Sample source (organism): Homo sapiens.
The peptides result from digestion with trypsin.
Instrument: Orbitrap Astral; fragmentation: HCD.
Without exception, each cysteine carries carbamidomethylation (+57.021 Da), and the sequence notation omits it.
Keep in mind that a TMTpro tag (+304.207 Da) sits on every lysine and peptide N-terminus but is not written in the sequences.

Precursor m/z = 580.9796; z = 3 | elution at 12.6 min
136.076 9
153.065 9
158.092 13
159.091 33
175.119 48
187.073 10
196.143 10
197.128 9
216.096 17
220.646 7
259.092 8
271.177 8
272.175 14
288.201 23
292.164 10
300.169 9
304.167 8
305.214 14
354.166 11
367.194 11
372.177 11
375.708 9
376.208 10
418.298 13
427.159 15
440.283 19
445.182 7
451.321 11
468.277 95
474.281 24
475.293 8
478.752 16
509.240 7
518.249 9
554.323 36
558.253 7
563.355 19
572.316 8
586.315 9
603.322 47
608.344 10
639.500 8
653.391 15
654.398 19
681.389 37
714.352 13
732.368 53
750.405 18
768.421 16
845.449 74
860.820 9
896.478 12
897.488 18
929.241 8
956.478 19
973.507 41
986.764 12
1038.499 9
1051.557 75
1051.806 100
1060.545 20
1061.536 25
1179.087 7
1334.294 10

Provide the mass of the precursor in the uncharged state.
M = (m/z − 1.00728) × 3 = 1739.917 Da.

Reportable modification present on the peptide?
No modifications to list.

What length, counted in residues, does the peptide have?
11 residues in total.

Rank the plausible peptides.
YNVSQLEEWLR
Confidence: 99%

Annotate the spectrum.
136.076 Y immonium | 158.092 y1-NH3 | 159.091 W immonium | 175.119 y1 | 216.096 internal SQ | 259.092 internal EE | 271.177 y2-NH3 | 272.175 internal WL-CO | 288.201 y2 | 300.169 internal WL | 305.214 cleaved tag | 354.166 internal LEE-H2O | 372.177 internal LEE | 440.283 a1 | 468.277 b1 | 474.281 y3 | 554.323 a2 | 558.253 internal LEEW | 603.322 y4 | 653.391 a3 | 681.389 b3 | 714.352 y5-H2O | 732.368 y5 | 750.405 b4-H2O | 768.421 b4 | 845.449 y6 | 896.478 b5 | 956.478 y7-NH3 | 973.507 y7 | 1060.545 y8

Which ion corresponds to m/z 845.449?
m/z 845.449 is due to y6, that is, the last 6 residues (LEEWLR), charge 1+.

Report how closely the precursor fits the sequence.
The mass error is +0.1 ppm, as the calculated m/z is 580.9795.

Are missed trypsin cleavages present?
No missed cleavages.